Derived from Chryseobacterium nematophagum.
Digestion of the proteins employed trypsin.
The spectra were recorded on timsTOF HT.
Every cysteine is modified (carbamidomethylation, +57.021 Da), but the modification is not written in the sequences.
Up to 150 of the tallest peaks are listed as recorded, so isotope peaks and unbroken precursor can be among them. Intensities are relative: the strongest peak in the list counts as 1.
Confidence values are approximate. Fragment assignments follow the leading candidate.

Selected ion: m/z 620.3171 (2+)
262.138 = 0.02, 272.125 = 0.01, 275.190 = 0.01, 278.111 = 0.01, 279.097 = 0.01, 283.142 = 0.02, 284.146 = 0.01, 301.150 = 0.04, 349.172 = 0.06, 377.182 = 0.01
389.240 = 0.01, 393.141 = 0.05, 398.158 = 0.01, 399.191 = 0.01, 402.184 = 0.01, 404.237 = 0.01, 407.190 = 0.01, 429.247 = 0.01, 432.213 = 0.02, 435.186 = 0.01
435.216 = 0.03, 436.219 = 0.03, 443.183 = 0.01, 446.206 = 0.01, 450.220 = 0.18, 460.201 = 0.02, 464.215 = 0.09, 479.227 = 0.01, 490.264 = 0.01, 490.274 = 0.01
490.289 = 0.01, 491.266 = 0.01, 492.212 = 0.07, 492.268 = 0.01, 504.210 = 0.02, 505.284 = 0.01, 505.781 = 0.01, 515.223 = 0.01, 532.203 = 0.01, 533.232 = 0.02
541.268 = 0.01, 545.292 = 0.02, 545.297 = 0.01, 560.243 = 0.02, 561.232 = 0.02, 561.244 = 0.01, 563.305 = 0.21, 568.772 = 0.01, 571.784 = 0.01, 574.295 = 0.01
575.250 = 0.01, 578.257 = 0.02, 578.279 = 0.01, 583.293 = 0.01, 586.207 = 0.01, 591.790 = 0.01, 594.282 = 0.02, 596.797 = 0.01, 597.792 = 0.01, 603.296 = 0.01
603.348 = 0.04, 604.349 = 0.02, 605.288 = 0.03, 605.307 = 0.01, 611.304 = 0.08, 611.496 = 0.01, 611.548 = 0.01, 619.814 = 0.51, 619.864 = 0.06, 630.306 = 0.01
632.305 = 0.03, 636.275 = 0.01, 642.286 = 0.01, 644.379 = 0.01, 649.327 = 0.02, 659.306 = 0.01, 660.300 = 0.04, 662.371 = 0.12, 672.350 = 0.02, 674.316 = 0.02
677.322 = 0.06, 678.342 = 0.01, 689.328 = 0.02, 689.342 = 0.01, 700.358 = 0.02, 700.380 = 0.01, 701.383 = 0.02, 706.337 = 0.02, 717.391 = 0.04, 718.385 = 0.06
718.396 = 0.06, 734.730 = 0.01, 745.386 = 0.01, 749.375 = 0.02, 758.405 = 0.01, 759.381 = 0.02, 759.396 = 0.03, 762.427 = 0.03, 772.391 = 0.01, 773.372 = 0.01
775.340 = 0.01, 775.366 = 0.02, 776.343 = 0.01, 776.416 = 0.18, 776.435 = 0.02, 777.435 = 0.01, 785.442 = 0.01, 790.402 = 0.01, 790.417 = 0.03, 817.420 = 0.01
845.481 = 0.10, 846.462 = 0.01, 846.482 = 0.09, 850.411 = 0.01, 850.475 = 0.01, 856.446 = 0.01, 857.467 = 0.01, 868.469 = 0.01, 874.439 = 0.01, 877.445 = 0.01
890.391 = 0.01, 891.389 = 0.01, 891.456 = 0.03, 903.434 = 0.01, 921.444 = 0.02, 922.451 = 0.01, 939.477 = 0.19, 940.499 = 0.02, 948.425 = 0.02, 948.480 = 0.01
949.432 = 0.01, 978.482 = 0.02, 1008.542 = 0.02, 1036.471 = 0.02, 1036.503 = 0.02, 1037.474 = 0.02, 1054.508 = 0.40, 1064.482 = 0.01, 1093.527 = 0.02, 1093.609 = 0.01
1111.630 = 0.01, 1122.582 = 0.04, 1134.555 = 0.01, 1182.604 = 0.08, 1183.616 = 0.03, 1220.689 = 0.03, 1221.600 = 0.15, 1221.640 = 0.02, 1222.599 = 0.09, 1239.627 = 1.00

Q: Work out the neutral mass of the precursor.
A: 1238.620 Da, from (m/z − 1.00728) × 2.

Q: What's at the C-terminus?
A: That is lysine (K).

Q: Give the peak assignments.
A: y2 = 262.14, y3 = 349.17, y4 = 450.22, y5 = 563.31, y6 = 662.37, y7 = 776.42, y8 = 939.48, y9 = 1054.51, y10 = 1182.60, b3 = 301.15, b4 = 464.22, b5 = 578.26, b6 = 677.32, b7 = 790.40, b8 = 891.46, b9 = 978.48, b10 = 1093.53, y4-H2O = 432.21, y5-H2O = 545.29, y7-H2O = 758.41, y7-NH3 = 759.38, y9-H2O = 1036.50, y9-NH3 = 1037.47, y10-NH3 2+ = 583.29, b3-H2O = 283.14, b4-H2O = 446.21, b5-H2O = 560.24, b5-NH3 = 561.23, b6-H2O = 659.31, b6-NH3 = 660.30, b7-H2O = 772.39, b7-NH3 = 773.37, b8-NH3 = 874.44, a4 = 436.22, a6 = 649.33, precursor-H2O 2+ = 611.30, precursor = 1239.63, internal-DY = 279.10, internal-YNV = 377.18, internal-DYN = 393.14, internal-KDY = 407.19, internal-YNVL = 490.26, internal-DYNV = 492.21, internal-YNVL M+1 = 491.27, b5-H2O M+1 = 561.24, y10 M+1 = 1183.62

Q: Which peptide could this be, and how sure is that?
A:
  GKDYNVLTSDK | 99%

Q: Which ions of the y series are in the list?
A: y2, y3, y4, y5, y6, y7, y8, y9 and y10.

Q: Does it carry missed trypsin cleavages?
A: 1, C-terminal to K2.

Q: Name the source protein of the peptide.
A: DUF4292 domain-containing protein (D1631_06485, A0A3M7TG37), residues 150 to 160; it is shared, with other genes numbering 1.